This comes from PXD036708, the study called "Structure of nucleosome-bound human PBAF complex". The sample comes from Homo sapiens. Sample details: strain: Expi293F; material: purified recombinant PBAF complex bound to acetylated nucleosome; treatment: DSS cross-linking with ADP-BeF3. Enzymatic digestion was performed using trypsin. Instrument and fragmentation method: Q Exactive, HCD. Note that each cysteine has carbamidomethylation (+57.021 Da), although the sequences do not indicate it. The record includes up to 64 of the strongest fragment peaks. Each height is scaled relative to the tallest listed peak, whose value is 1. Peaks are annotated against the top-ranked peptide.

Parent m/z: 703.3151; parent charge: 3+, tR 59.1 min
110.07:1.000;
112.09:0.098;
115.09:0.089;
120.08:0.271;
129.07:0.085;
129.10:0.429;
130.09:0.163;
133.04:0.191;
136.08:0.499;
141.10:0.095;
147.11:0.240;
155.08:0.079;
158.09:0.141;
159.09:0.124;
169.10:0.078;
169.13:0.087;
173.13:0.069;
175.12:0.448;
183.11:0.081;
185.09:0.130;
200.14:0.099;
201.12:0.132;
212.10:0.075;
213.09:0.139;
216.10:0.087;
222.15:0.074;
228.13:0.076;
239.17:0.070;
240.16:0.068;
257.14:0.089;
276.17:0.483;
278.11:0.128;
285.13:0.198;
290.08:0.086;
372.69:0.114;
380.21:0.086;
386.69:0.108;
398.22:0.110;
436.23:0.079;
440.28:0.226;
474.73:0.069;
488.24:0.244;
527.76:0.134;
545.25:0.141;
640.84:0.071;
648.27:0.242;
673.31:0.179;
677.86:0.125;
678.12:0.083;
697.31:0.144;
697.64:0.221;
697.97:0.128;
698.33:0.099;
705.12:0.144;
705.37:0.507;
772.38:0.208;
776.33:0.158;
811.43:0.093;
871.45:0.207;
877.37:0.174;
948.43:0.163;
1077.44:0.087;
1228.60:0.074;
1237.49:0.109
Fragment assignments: 110.07 = immonium H, 112.09 = immonium R-NH3, 120.08 = immonium F, 133.04 = immonium C(cam), 158.09 = y1-NH3, 175.12 = y1, 185.09 = int. PD-CO, 200.14 = int. QV-CO, 213.09 = int. PD, 228.13 = int. QV, 257.14 = a2, 276.17 = y2, 285.13 = b2, 290.08 = int. CE, 380.21 = b3-H2O, 386.69 = b6 2+, 398.22 = b3, 436.23 = b7 2+, 488.24 = y4, 545.25 = b4, 648.27 = y5, 673.31 = b5, 697.31 = parent-H2O 3+, 697.64 = parent-NH3 3+, 772.38 = b6, 776.33 = y6, 871.45 = b7, 877.37 = y7, 948.43 = y8, 1237.49 = y10
Top hit: HFIM(ox)QVVCEATQCPDTR
Estimated confidence: 99%
PTMs: oxidation on M4
Molecular formula: C87H138N26O29S3
Calculated monoisotopic mass: 2106.9285 Da
Matched intensity: 56%
Bonds covered: 13 of 16
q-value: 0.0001
Taxon: Homo sapiens
Measured neutral mass: 2106.923 Da
Stretches of unproven order: H1-F2, C8-E9, P14-D15